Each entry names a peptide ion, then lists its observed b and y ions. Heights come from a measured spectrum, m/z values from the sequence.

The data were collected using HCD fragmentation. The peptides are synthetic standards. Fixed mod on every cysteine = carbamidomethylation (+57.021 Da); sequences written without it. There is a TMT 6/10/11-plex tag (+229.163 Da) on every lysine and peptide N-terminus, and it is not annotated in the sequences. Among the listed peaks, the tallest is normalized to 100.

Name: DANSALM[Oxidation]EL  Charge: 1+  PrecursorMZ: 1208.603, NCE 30
345.197	19	b1
408.180	4	y3
416.234	17	b2
521.264	2	y4
530.277	29	b3
617.309	38	b4
688.346	82	b5
793.376	1	y7
801.430	100	b6
864.413	2	y8
948.466	29	b7
1077.508	35	b8

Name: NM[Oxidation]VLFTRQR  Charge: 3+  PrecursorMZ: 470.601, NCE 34
175.119	100	y1
230.143	12	y3++
280.667	12	y4++
303.178	25	y2
344.213	69	b1
354.201	25	y5++
410.743	19	y6++
460.277	38	y7++
491.249	100	b2
554.313	19	b7++
560.326	25	y4
590.317	75	b3
618.342	31	b8++
703.401	19	b4
707.395	19	y5

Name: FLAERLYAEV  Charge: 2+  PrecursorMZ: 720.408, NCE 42
118.086	10	y1
247.129	5	y2
377.239	87	b1
423.755	62	b5++
480.297	10	b6++
490.323	76	b2
561.360	100	b3
561.829	21	b7++
597.348	11	b8++
661.869	13	b9++
690.402	62	b4
750.414	32	y6
846.503	5	b5
879.457	6	y7
950.494	22	y8
1063.578	25	y9